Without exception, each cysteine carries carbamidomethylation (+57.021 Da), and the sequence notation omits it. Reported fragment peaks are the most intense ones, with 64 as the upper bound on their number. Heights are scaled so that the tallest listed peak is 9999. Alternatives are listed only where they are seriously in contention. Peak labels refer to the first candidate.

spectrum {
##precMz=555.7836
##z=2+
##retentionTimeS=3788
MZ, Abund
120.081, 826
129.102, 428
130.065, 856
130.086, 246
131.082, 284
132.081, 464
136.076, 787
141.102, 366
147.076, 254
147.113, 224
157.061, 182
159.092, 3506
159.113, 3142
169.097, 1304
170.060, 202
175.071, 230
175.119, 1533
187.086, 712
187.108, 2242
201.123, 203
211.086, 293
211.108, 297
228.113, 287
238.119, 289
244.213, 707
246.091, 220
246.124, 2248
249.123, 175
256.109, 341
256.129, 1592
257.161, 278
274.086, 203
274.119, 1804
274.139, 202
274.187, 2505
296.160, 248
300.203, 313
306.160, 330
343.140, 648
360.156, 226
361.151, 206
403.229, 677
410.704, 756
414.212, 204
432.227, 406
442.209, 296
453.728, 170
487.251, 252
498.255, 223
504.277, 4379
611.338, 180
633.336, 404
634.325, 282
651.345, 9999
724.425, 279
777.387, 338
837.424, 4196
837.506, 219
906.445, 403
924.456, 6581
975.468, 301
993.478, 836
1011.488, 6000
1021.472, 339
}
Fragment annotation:
175.119  y1
274.187  y2
403.229  y3
504.277  y4
651.345  y5
837.424  y6
924.456  y7
1011.488  y8
187.108  b2
274.139  b3
257.161  y2-NH3
487.251  y4-NH3
633.336  y5-H2O
634.325  y5-NH3
410.704  y6-NH3^2
906.445  y7-H2O
453.728  y7-H2O^2
993.478  y8-H2O
169.097  b2-H2O
256.129  b3-H2O
442.209  b4-H2O
159.113  a2
147.076  internal-SS-CO
157.061  internal-SS-H2O
175.071  internal-SS
246.124  internal-SW-CO
249.123  internal-FT
256.109  internal-SW-H2O
274.119  internal-SW
343.140  internal-SSW-H2O
361.151  internal-SSW
120.081  imm(F)
159.092  imm(W)
Sequence: VSSWFTEVR, 0.99
Mods: none | Formula: C51H75N13O15 | Monoisotopic mass: 1109.5506 Da | Share of listed intensity explained: 85% | Bond coverage: 8 of 8 | Source protein: Rab family GTPase (EHI_143650, A0A8U0WP91) | Protein positions: 100-108 | Species: Entamoeba histolytica | Observed mass: 1109.553 Da | Residues whose order the peaks leave open: none

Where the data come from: Species of origin: Entamoeba histolytica HM-1:IMSS. Sample conditions: strain: HM-1:IMSS; material: trophozoites; genotype: HA-EhRacM overexpression; treatment: DSP crosslinking; medium: BIS medium; extract: anti-HA co-immunoprecipitation eluate. The proteins were cleaved with trypsin. These spectra were measured on Orbitrap Fusion Lumos.